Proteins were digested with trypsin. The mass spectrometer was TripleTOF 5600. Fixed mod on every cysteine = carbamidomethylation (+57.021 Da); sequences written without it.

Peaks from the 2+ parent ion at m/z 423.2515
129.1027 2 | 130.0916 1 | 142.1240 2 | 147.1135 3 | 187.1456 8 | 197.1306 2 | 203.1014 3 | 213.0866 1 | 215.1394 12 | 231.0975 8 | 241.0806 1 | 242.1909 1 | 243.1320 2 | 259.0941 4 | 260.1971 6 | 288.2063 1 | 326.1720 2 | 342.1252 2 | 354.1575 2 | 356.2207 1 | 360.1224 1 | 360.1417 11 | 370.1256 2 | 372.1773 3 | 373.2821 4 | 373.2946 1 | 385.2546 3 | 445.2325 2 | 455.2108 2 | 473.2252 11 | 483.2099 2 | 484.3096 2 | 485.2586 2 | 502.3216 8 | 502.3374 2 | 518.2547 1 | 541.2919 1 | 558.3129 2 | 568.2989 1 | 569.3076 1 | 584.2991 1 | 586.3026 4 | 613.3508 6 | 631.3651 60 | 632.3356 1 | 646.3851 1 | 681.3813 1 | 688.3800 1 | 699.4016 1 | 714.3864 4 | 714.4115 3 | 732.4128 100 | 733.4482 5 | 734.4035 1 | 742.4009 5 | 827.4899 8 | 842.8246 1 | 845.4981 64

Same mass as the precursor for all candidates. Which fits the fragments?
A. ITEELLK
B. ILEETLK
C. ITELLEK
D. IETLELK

The answer is A.

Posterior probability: 0.99
Matched peaks: y1-H2O = 129.1027 | y1 = 147.1135 | a2 = 187.1456 | b2-H2O = 197.1306 | int TE-CO = 203.1014 | int TE-H2O = 213.0866 | b2 = 215.1394 | int TE = 231.0975 | int EE-H2O = 241.0806 | int EL = 243.1320 | int EE = 259.0941 | y2 = 260.1971 | b3-H2O = 326.1720 | int ELL = 356.2207 | int TEE = 360.1417 | int EEL = 372.1773 | y3 = 373.2821 | a4 = 445.2325 | b4-H2O = 455.2108 | b4 = 473.2252 | y4-H2O = 484.3096 | int EELL = 485.2586 | y4 = 502.3216 | a5 = 558.3129 | b5-H2O = 568.2989 | b5 = 586.3026 | y5-H2O = 613.3508 | y5 = 631.3651 | b6-H2O = 681.3813 | b6 = 699.4016 | y6-H2O = 714.4115 | y6 = 732.4128 | precursor = 845.4981